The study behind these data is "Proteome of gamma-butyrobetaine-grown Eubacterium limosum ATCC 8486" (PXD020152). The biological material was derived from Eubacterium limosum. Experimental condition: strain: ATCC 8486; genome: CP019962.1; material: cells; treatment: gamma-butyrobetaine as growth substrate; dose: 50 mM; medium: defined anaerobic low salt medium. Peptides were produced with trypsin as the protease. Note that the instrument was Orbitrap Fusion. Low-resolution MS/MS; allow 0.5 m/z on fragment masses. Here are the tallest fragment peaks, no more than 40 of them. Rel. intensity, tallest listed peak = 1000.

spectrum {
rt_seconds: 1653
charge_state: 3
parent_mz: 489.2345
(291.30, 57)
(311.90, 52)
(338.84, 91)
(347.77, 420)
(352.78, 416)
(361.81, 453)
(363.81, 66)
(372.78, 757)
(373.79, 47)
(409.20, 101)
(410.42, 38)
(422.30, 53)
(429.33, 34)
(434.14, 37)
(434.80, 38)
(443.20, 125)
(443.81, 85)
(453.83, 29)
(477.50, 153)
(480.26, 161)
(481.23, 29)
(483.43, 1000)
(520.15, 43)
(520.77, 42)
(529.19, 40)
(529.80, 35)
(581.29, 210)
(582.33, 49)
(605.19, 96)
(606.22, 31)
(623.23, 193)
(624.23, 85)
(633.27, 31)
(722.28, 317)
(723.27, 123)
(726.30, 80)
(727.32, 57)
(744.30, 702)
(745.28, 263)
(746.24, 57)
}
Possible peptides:
* DKYDTVYTAFDK | 0.99
PTMs: none
Formula: C67H96N14O23
Theoretical neutral mass: 1464.6773 Da
Bonds covered: 5 of 11
Precursor neutral mass: 1464.682 Da
Order taken from the database: D1-T5, F10-K12
Annotation:
ion	m/z
b6-H2O++	352.78
b6++	361.81
y6++	372.78
y3	409.20
y7++	422.30
b7++	443.20
y4	480.26
y4 isotope	481.23
precursor-H2O+++	483.43
b9++	529.19
y5	581.29
y5 isotope	582.33
b5-H2O	605.19
b5	623.23
b5 isotope	624.23
b6	722.28
b6 isotope	723.27
y6-H2O	726.30
y6	744.30
y6 isotope	745.28